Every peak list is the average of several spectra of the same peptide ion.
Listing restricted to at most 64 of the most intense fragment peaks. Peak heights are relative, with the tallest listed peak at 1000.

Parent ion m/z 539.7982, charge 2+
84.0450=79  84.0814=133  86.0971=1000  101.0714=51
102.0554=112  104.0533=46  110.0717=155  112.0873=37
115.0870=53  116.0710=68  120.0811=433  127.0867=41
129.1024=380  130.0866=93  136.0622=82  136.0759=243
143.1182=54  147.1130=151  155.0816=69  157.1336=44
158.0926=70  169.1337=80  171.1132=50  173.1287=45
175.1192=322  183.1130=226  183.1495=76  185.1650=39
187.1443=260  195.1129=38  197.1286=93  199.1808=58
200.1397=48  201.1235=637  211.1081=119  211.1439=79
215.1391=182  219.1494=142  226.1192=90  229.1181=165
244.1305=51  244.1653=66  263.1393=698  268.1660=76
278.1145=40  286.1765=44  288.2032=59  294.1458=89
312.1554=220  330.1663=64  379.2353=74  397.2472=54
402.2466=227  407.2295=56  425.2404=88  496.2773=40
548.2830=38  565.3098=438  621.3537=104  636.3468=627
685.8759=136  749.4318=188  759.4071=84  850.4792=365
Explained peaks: 84.05 = Imm-E-H2O, 86.10 = Imm-L/I, 102.06 = a1, 112.09 = Imm-R-NH3, 136.08 = Imm-Y, 143.12 = internal GI-CO, 158.09 = y1-NH3, 171.11 = internal GI, 175.12 = y1, 187.14 = internal TL-CO, 197.13 = internal TL-H2O, 201.12 = a2, 211.11 = b2-H2O, 215.14 = internal TL, 229.12 = b2, 268.17 = internal TLA-H2O, 278.11 = internal YGG, 286.18 = internal TLA, 288.20 = y2, 312.16 = b3-H2O, 330.17 = b3, 402.25 = y4, 425.24 = b4-H2O, 496.28 = b5-H2O, 548.28 = y5-NH3, 565.31 = y5, 636.35 = y6, 749.43 = y7, 850.48 = y8
First choice: EVTLAYGGIR, 99%
Elemental formula: C48H79N13O15
Theoretical neutral mass: 1077.5819 Da
Order taken from the database: E1-V2

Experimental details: The sample was obtained from Escherichia coli. These are HCD spectra.